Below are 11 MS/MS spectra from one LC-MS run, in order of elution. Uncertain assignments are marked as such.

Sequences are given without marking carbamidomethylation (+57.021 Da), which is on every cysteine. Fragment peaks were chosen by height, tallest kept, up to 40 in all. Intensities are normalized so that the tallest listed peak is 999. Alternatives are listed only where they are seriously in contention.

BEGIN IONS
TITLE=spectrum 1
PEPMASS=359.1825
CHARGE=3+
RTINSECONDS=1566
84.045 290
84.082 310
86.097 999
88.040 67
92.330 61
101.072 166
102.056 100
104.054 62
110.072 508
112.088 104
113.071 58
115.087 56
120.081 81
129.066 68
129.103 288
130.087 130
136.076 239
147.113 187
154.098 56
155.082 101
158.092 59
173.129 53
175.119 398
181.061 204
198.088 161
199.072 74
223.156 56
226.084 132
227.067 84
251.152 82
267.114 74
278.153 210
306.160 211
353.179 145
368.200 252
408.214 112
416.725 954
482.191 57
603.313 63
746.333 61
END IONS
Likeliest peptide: QDPGRYPSR 0.90
Formula: C45H70N16O15 | Share of listed intensity explained: 44% | Organism: Mus musculus | Measured neutral mass: 1074.526 Da
Fragment matches:
- 84.045: immonium Q-NH3
- 88.040: immonium D
- 101.072: a1
- 112.088: immonium R-NH3
- 136.076: immonium Y
- 158.092: y1-NH3
- 175.119: y1
- 226.084: b2-H2O
- 227.067: b2-NH3
- 278.153: y7(3+)
- 353.179: parent-H2O(3+)
- 368.200: y6(2+)
- 408.214: y7-NH3(2+)
- 416.725: y7(2+)

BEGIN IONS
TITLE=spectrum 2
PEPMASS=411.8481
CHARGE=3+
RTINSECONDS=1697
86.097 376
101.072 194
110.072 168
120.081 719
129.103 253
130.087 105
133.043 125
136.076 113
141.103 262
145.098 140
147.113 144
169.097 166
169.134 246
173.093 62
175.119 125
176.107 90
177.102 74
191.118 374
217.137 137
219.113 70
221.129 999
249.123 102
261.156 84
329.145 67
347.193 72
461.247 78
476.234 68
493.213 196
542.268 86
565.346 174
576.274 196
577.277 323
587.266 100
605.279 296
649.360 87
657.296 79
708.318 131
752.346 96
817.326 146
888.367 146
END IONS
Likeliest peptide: TFPACDGSHNK 0.90
Formula: C51H76N16O18S | Share of listed intensity explained: 52% | Organism: Mus musculus | Measured neutral mass: 1232.522 Da
Fragment matches:
- 110.072: immonium H
- 120.081: immonium F
- 129.103: y1-H2O
- 130.087: y1-NH3
- 133.043: immonium C(cam)
- 141.103: int. PA-CO
- 147.113: y1
- 169.097: int. PA
- 221.129: a2
- 249.123: b2
- 261.156: y2
- 329.145: y9(3+)
- 493.213: y9(2+)
- 542.268: y5
- 657.296: y6
- 817.326: y7
- 888.367: y8
Looks chimeric with: AFEEAEK, 2+, precursor 412.20. Ions: b2 219.113, y3 347.193, y4 476.234, y5 605.279, y6 752.346

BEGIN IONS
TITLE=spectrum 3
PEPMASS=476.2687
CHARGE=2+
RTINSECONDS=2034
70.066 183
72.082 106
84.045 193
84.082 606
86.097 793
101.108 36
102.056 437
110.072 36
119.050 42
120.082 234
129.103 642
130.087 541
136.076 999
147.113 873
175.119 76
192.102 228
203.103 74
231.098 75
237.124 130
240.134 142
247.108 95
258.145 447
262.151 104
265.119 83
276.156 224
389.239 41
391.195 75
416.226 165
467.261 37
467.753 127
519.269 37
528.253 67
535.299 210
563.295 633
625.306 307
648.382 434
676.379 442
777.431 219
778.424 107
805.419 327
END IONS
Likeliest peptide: RGTTFLEK 0.99
Formula: C42H70N12O13 | Share of listed intensity explained: 73% | Organism: Mus musculus | Measured neutral mass: 950.523 Da
Fragment matches:
- 84.045: immonium E-H2O
- 84.082: immonium K-NH3
- 86.097: immonium L/I
- 101.108: immonium K
- 102.056: immonium E
- 120.082: immonium F
- 129.103: y1-H2O
- 130.087: y1-NH3
- 147.113: y1
- 203.103: int. TT
- 258.145: y2-H2O
- 276.156: y2
- 389.239: y3
- 416.226: b4
- 467.261: parent-H2O(2+)
- 467.753: parent-NH3(2+)
- 535.299: a5
- 563.295: b5
- 648.382: a6
- 676.379: b6
- 777.431: a7
- 805.419: b7

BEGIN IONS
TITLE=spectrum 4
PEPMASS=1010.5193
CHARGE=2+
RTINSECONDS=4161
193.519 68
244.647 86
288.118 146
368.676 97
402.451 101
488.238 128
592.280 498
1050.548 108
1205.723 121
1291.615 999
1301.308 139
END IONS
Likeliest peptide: ATDLSLKPTLSATEPCSTK 0.60
Measured neutral mass: 2019.024 Da
Fragment matches:
- 288.118: b3
- 488.238: b5
- 592.280: y5
- 1291.615: y12

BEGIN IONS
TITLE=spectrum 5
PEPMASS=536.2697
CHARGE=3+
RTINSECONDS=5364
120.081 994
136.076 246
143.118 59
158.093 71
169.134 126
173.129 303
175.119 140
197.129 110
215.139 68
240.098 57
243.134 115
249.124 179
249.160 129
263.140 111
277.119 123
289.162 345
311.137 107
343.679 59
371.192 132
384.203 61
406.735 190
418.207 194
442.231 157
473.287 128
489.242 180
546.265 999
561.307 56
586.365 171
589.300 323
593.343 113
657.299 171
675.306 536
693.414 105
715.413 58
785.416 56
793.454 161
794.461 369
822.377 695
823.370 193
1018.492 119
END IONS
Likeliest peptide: IEQAFPVFEGAEGGR 0.99
Formula: C72H107N19O23 | Share of listed intensity explained: 69% | Organism: Mus musculus | Measured neutral mass: 1605.787 Da
Fragment matches:
- 120.081: immonium F
- 158.093: y1-NH3
- 169.134: int. PV-CO
- 175.119: y1
- 197.129: int. PV
- 215.139: a2
- 243.134: b2
- 249.124: int. FE-CO
- 277.119: int. FE
- 289.162: y3
- 371.192: b3
- 418.207: y4
- 442.231: b4
- 489.242: y5
- 546.265: y6
- 561.307: a5
- 589.300: b5
- 657.299: y7-H2O
- 675.306: y7
- 785.416: b7
- 822.377: y8
- 1018.492: y10

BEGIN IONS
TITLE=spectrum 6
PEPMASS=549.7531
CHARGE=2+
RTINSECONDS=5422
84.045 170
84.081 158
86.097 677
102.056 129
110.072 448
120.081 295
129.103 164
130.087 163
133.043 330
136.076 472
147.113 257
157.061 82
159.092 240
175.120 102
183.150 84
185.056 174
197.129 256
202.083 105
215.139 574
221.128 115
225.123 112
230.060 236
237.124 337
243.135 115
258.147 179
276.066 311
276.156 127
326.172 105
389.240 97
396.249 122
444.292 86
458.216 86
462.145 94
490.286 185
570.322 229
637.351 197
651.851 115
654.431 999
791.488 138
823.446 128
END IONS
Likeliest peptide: CDWFTLEK 0.99
Formula: C50H71N11O15S | Share of listed intensity explained: 42% | Organism: Mus musculus | Measured neutral mass: 1097.492 Da
Fragment matches:
- 84.045: immonium E-H2O
- 84.081: immonium K-NH3
- 86.097: immonium L/I
- 102.056: immonium E
- 120.081: immonium F
- 129.103: y1-H2O
- 130.087: y1-NH3
- 133.043: a1
- 147.113: y1
- 159.092: immonium W
- 258.147: y2-H2O
- 276.066: b2
- 276.156: y2
- 389.240: y3
- 462.145: b3
- 490.286: y4
- 637.351: y5

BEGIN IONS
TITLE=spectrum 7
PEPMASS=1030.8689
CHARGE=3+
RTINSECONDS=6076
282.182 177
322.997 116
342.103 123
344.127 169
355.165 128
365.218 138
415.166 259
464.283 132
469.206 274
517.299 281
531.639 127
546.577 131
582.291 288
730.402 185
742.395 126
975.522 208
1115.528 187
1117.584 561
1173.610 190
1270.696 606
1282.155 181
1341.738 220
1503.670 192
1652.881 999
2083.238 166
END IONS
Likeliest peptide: DMPAITVEPEQNIPDVAPVVSDQKPSVSK 0.90
Formula: C134H220N34O47S | Share of listed intensity explained: 72% | Organism: Mus musculus | Measured neutral mass: 3089.585 Da
Fragment matches:
- 282.182: int. PAI
- 344.127: b3
- 415.166: b4
- 469.206: int. PEQN
- 517.299: y5
- 582.291: int. PEQNI
- 975.522: y9
- 1117.584: y21(2+)
- 1173.610: y22-NH3(2+)
- 1270.696: y12
- 1282.155: y24(2+)
- 1341.738: y13
- 1652.881: y16

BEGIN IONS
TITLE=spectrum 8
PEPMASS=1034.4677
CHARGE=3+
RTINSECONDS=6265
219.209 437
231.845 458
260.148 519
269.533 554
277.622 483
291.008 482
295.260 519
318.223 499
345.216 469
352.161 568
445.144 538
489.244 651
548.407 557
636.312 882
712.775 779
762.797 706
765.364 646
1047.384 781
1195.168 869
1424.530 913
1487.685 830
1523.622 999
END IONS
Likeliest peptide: AHVYCEGDDVYDVMLNQTNLQFNNNK 0.60
Measured neutral mass: 3100.381 Da
Fragment matches:
- 489.244: y4
- 636.312: y5
- 712.775: b12(2+)
- 1047.384: b9
- 1424.530: b12
- 1523.622: b13

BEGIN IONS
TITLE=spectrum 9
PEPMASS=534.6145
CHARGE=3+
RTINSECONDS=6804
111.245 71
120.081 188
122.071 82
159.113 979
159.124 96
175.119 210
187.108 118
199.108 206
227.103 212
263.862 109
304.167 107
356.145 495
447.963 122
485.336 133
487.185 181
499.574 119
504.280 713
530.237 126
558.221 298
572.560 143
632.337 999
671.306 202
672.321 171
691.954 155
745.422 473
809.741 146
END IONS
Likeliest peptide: SVPEEMALLQSLER 0.90
Formula: C68H116N18O24S | Share of listed intensity explained: 74% | Organism: Mus musculus | Measured neutral mass: 1600.822 Da
Fragment matches:
- 159.113: a2
- 175.119: y1
- 187.108: b2
- 199.108: int. PE-CO
- 227.103: int. PE
- 356.145: int. PEE
- 487.185: int. PEEM
- 504.280: y4
- 558.221: int. PEEMA
- 632.337: y5
- 671.306: int. PEEMAL
- 745.422: y6

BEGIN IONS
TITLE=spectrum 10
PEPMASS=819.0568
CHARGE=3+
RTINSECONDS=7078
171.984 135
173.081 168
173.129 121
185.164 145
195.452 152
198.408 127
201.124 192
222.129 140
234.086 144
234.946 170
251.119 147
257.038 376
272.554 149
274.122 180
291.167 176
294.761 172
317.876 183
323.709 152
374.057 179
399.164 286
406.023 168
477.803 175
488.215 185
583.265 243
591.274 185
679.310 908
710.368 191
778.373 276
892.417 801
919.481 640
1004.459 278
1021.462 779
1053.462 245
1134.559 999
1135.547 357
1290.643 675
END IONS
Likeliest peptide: ICYTDVEGNLGVLENVCDLSGK 0.90
Formula: C103H167N27O38S2 | Share of listed intensity explained: 50% | Organism: Mus musculus | Measured neutral mass: 2454.149 Da
Fragment matches:
- 173.129: int. LS-CO
- 201.124: int. LS
- 274.122: b2
- 291.167: y3
- 488.215: int. VCDL
- 679.310: y6
- 778.373: y7
- 892.417: y8
- 1021.462: y9
- 1134.559: y10
- 1290.643: y12

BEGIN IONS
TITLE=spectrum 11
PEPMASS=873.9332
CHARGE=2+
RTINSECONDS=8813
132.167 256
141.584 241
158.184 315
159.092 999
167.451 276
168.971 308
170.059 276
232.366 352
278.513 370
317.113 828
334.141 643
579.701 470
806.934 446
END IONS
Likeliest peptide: LWNVSCELLGIQWE 0.60
Measured neutral mass: 1745.852 Da
Fragment matches:
- 159.092: immonium W
- 334.141: y2

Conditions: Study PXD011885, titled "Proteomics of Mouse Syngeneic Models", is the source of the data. The sample under study is from Mus musculus. Experimental condition: strain: A20; tumor type: B cell lymphoma; extract: membrane-enriched fraction. Peptides were generated by digestion with trypsin. Measured on Q Exactive (HCD).